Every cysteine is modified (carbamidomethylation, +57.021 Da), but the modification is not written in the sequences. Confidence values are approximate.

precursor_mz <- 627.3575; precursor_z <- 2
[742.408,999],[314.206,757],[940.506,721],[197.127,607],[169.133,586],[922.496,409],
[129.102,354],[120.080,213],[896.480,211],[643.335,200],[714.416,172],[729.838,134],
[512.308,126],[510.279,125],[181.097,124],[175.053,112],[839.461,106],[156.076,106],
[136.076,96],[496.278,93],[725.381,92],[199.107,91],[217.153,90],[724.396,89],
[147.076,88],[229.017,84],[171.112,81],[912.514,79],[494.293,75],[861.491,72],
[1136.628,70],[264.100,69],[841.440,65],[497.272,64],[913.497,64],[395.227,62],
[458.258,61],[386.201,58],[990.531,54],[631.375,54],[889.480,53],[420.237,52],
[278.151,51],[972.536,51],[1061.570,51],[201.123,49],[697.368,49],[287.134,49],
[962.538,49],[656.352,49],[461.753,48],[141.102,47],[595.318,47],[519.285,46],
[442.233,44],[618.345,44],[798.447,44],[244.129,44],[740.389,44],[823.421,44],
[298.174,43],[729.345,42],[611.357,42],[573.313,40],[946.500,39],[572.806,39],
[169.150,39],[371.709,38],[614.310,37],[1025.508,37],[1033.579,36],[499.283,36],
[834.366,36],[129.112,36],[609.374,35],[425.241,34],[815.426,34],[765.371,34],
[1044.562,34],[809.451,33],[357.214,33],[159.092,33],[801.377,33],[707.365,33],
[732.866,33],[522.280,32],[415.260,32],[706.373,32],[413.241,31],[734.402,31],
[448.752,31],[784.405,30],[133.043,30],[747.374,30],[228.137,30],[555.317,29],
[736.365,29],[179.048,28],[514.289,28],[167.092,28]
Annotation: 742.408 -> b7; 314.206 -> y3; 940.506 -> b9; 197.127 -> int VP; 169.133 -> int VP-CO; 922.496 -> b9-H2O; 643.335 -> b6; 714.416 -> a7; 512.308 -> y5; 510.279 -> b10-H2O(2+); 181.097 -> int PT-H2O; 839.461 -> b8; 725.381 -> b7-NH3; 199.107 -> int PT; 217.153 -> y2; 724.396 -> b7-H2O; 171.112 -> int PT-CO; 912.514 -> a9; 494.293 -> y5-H2O; 1136.628 -> b11; 497.272 -> b5-H2O; 395.227 -> int VPTP; 458.258 -> b4; 386.201 -> int TGQV; 420.237 -> b8(2+); 287.134 -> int TGQ; 461.753 -> b9-H2O(2+); 519.285 -> b10(2+); 618.345 -> precursor-H2O(2+); 244.129 -> b2; 298.174 -> int VPT; 371.709 -> b7(2+); 357.214 -> b3; 415.260 -> y4
Putative IDs: {"KDLTGQVPTPVV": "very strong, 99%"}
Elemental formula: C56H96N14O18 | Precursor mass error: -1.8 ppm | Matched intensity: 63% | Bond coverage: 9 of 11 | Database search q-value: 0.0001 | Organism: Homo sapiens

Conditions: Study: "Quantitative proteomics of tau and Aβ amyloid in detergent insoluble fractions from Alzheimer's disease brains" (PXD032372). Organism(s): Homo sapiens. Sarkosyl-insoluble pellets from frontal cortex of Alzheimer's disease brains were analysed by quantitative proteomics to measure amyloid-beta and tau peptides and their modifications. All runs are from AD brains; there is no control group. Sample details: material: frontal cortex; clinical group: Alzheimer's disease. Digestion protease: Lys-N. The measurements used Orbitrap Eclipse as the mass spectrometer and HCD for fragmentation.